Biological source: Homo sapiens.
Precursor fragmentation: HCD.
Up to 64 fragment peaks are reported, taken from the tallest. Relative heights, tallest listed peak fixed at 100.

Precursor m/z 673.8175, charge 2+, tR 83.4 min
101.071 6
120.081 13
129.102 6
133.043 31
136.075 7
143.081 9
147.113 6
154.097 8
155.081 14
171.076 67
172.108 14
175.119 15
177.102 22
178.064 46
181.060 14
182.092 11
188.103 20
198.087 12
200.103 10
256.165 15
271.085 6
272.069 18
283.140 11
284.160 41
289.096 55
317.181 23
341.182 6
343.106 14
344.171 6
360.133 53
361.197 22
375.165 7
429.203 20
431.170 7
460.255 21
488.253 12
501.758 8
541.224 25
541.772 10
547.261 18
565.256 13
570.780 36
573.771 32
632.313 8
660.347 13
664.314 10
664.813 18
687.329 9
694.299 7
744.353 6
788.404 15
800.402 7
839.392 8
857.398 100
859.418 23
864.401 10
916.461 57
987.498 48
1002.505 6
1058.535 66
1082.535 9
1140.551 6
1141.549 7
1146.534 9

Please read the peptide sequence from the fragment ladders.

A precursor at m/z 673.8175 with charge 2+ means a neutral mass of 1345.620 Da.

The y series is read from the C-terminus and starts from water plus a proton (19.018):
y1 175.119: +156.101 = R
y2 361.197: +186.078 = W
y 547.261: +186.064 = perhaps W, or A + D, or E + G (order unknown)
y 660.347: +113.086 = L/I
y 788.404: +128.057 = Q
y 916.461: +128.057 = perhaps Q, or A + G (order unknown)
y 987.498: +71.037 = A
y 1058.535: +71.037 = A
The last y ion falls 288.09 short of MH+, which corresponds to perhaps C(+57.02) + Q (order unknown)

b series, N-terminal end first, starting from the mass of a proton (1.007):
b2 289.096: +288.089 = perhaps C(+57.02) + Q (order unknown)
b3 360.133: +71.037 = A
b4 431.170: +71.037 = A
b 857.398: +426.228 = an unresolved gap
From the final b ion to the full peptide (MH+, water subtracted): 471.22 = an unresolved gap

The complement of y 547.261 lies 57.02 from b 857.398: G
The complement of y 361.197 lies 129.04 from b 857.398: E

Result: <288.089>AA<128.057>QLGEWR, incomplete where a mass is shown. L stands for leucine or isoleucine, which have the same mass.

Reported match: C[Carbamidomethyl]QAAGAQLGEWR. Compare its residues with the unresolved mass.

C[Carbamidomethyl]Q weighs 288.089, for the gap of 288.089.
GA weighs 128.059, for the gap of 128.057.
Total: 1345.620 Da calculated, 1345.620 Da from the precursor.

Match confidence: 99%
Peak labels: immonium Q (101.071); a1 (133.043); internal AA (143.081); internal QA-CO (172.108); y1 (175.119); internal QA (200.103); b2-H2O (271.085); b2-NH3 (272.069); b2 (289.096); b3-NH3 (343.106); y2-NH3 (344.171); b3 (360.133); y2 (361.197); b4 (431.170); y4 (547.261); y5 (660.347); p-H2O++ (664.813); y6 (788.404); b9 (857.398); y8 (916.461); y9 (987.498); y10 (1058.535)